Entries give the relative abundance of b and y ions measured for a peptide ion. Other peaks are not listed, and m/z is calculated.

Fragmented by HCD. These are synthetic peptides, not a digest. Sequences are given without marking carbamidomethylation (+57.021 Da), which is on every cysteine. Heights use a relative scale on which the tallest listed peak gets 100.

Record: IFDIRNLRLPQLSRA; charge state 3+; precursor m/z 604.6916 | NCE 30
261.16 41 b2+
336.20 42 y6++
376.19 23 b3+
514.80 73 b8++
571.35 31 b9++
574.33 27 y5+
584.35 58 y10++
671.38 100 y6+
783.96 24 b13++
784.47 56 y7+

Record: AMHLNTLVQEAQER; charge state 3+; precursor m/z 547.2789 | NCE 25
175.12 8 y1+
252.13 2 y4++
304.16 8 y2+
334.66 5 b6++
340.14 4 b3+
380.68 13 y6++
391.20 13 b7++
430.22 8 y7++
432.22 21 y3+
440.74 9 b8++
453.23 4 b4+
503.26 45 y4+
504.77 2 b9++
567.27 7 b5+
569.29 5 b10++
632.30 67 y5+
668.32 38 b6+
760.36 100 y6+
781.40 56 b7+
859.43 31 y7+
880.47 28 b8+
1008.53 4 b9+

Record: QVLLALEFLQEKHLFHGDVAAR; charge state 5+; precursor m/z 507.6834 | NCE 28
175.12 2 y1+
208.63 1 y4++
228.13 5 b2+
246.16 2 y2+
317.19 5 y3+
341.22 7 b3+
363.19 11 y7++
416.26 5 y4+
417.56 2 y11+++
436.72 5 y8++
454.30 9 b4+
493.26 5 y9++
503.26 20 y13+++
525.34 27 b5+
531.29 3 y5+
540.96 34 y14+++
561.79 8 y10++
588.31 12 y6+
589.98 100 y15+++
625.84 6 y11++
633.00 81 y16+++
638.42 7 b6+
670.69 27 y17+++
690.36 6 y12++
694.37 32 y18+++
725.37 6 y7+
732.06 6 y19+++
754.39 11 y13++
767.47 2 b7+
810.93 7 y14++
872.44 3 y8+
884.47 3 y15++